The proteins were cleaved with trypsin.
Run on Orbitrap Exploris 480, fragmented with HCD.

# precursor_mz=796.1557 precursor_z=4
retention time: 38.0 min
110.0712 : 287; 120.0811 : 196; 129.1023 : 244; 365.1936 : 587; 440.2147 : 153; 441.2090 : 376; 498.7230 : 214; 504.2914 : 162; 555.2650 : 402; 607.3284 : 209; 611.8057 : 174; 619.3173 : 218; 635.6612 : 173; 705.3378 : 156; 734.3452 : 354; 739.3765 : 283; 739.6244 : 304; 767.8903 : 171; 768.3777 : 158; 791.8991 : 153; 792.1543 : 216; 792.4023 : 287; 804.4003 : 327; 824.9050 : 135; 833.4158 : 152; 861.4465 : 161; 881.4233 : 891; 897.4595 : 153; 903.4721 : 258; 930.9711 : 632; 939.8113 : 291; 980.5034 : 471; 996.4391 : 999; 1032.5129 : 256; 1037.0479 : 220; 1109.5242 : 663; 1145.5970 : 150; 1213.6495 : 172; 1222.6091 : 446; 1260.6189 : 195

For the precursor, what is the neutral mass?
First m/z − 1.00728, then × 4: 3180.594 Da.

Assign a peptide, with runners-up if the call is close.
INHPNEVVELDQKMNVVILDFDDNKSR, near certain

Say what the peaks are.
504.2914: y4; 619.3173: y5; 734.3452: y6; 881.4233: y7; 441.2090: y7++; 996.4391: y8; 498.7230: y8++; 1109.5242: y9; 555.2650: y9++; 1222.6091: y10; 611.8057: y10++; 767.8903: y13++; 833.4158: y14++; 897.4595: y15++; 939.8113: y24+++; 739.3765: y25++++; 365.1936: b3; 705.3378: b6; 804.4003: b7; 903.4721: b8; 1032.5129: b9; 1145.5970: b10; 1260.6189: b11; 930.9711: b16++; 980.5034: b17++; 1037.0479: b18++; 824.9050: y14-NH3++; 791.8991: parent-NH3++++; 440.2147: internal-PNEV; 110.0712: H immonium; 120.0811: F immonium; 739.6244: y25++++ isotope; 792.1543: parent-NH3++++ isotope; 792.4023: parent-NH3++++ 2nd isotope